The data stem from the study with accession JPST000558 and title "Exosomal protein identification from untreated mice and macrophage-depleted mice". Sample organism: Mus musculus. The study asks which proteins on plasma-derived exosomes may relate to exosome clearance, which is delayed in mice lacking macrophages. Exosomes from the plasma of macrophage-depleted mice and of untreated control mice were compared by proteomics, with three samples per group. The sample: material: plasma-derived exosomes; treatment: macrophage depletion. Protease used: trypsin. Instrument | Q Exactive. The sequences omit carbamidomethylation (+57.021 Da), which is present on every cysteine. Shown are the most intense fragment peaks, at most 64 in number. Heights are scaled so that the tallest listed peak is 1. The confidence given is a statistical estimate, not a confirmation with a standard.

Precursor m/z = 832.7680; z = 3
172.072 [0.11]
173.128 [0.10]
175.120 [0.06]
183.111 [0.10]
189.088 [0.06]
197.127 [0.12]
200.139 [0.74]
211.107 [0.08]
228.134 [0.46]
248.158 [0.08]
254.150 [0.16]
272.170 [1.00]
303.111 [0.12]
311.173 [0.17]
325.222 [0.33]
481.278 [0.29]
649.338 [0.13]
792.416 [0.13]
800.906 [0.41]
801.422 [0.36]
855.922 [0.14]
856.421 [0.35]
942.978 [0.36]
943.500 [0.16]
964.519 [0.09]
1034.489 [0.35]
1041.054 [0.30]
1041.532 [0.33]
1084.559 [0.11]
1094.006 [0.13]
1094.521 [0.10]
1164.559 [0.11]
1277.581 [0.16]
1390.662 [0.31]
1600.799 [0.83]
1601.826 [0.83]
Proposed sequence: NLTSPVGVQPILNEHTFCAGLTK
Confidence in the match: fairly high
Modifications: only the fixed ones; Theoretical neutral mass: 2495.2842 Da; Mass error: -0.8 ppm; Matched intensity: 54%; Bonds covered: 10 of 22; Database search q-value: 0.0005; Protein: Haptoglobin (Hp, Q61646); Residues: 264-286; Taxon: Mus musculus
Assigned peaks:
  248.158 y2+
  649.338 y6+
  1034.489 y9+
  1277.581 y11+
  1390.662 y12+
  1600.799 y14+
  800.906 y14++
  942.978 y17++
  1041.054 y19++
  1084.559 y20++
  228.134 b2+
  855.922 y15-H2O++
  856.421 y15-NH3++
  211.107 b2-NH3+
  311.173 b3-H2O+
  200.139 a2+
  197.127 internal PV
  254.150 internal PVG